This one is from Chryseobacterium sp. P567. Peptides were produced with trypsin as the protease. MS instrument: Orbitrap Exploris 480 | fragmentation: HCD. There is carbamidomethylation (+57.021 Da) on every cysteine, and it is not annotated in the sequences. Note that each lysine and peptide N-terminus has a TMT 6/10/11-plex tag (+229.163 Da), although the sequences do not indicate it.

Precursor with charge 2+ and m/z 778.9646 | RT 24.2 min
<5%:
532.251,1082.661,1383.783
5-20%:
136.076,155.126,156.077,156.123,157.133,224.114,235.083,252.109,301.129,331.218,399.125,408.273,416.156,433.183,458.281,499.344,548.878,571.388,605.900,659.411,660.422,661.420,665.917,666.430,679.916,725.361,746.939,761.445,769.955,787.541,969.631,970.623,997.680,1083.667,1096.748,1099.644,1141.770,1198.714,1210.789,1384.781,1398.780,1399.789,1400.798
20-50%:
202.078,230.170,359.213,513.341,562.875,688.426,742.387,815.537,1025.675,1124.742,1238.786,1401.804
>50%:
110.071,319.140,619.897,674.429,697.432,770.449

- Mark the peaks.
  {"y2": 319.140, "y3": 433.183, "y4": 532.251, "y6": 742.387, "y7": 1099.644, "y8": 1198.714, "b1": 359.213, "b2": 458.281, "b3": 815.537, "b5": 1025.675, "b5++": 513.341, "b6": 1124.742, "b6++": 562.875, "b7": 1238.786, "b7++": 619.897, "b8++": 688.426, "y2-H2O": 301.129, "y3-NH3": 416.156, "y6-NH3": 725.361, "b8-NH3++": 679.916, "a1": 331.218, "a3": 787.541, "a5": 997.680, "a6": 1096.748, "a7": 1210.789, "precursor-H2O++": 769.955, "precursor-NH3++": 770.449, "internal-NH-CO": 224.114, "internal-NH": 252.109, "H immonium": 110.071, "Y immonium": 136.076, "whole tag": 230.170}

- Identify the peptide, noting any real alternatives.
  1) EVKPLVNHY [0.99]